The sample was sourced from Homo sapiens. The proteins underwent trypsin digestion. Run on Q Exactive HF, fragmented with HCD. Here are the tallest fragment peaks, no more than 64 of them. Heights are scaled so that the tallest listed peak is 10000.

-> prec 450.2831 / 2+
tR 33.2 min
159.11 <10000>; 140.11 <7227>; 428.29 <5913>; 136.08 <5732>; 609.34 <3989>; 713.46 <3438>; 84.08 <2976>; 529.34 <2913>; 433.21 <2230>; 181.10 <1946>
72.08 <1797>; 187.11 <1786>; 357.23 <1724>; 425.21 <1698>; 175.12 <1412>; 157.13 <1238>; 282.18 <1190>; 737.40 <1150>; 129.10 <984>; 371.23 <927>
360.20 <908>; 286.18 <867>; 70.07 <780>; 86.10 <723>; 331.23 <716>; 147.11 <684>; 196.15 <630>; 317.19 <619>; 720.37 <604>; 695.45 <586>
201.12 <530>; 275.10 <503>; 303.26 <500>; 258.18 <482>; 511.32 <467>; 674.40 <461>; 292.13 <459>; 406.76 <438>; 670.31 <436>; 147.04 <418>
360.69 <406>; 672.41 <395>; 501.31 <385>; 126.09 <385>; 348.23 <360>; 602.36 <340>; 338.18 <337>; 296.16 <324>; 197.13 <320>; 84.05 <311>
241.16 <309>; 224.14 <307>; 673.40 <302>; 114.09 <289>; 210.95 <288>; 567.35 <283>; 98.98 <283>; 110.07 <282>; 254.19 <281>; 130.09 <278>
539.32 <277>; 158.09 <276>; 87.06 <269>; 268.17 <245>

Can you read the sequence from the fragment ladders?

Precursor: m/z 450.2831; charge: 2+; neutral mass: 898.552 Da.

y fragments, read from the C-terminus, starting with one water and one proton (19.018):
y1 147.11: +128.09 = K
y 331.23: +184.12 = maybe A + L/I; order not shown
y 428.29: +97.06 = P
y 529.34: +101.05 = T
y 713.46: +184.12 = maybe A + L/I; order not shown
End of the y ladder to MH+: 186.10 = maybe W, or S + V; order not shown

b series, N-terminal end first, starting from the mass of a proton (1.007):
b2 187.11: +186.10 = maybe S + V; order not shown
b 371.23: +184.12 = maybe A + L/I; order not shown

Putting the steps together: [186.10 Da][184.12 Da]TP[184.12 Da]K. This is not a full sequence.

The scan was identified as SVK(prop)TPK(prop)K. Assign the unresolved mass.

186.10 Da is SV, whose residues add up to 186.100.
184.12 Da is K(prop), whose residues add up to 184.121.
184.12 Da is K(prop), whose residues add up to 184.121.
The whole peptide comes to 898.549 Da, against 898.552 measured.

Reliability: fairly high
Peak assignments: 70.07 = imm P, 72.08 = imm V, 84.08 = imm K-NH3, 129.10 = y1-H2O, 130.09 = y1-NH3, 147.11 = y1, 159.11 = a2, 187.11 = b2, 254.19 = int. PK(prop)-CO, 258.18 = int. K(prop)T-CO, 268.17 = int. K(prop)T-H2O, 282.18 = int. PK(prop), 286.18 = int. K(prop)T, 331.23 = y2, 348.23 = y5-H2O^2+, 357.23 = y5^2+, 371.23 = b3, 406.76 = y6^2+, 428.29 = y3, 511.32 = y4-H2O, 529.34 = y4, 567.35 = int. K(prop)TPK(prop), 695.45 = y5-H2O, 713.46 = y5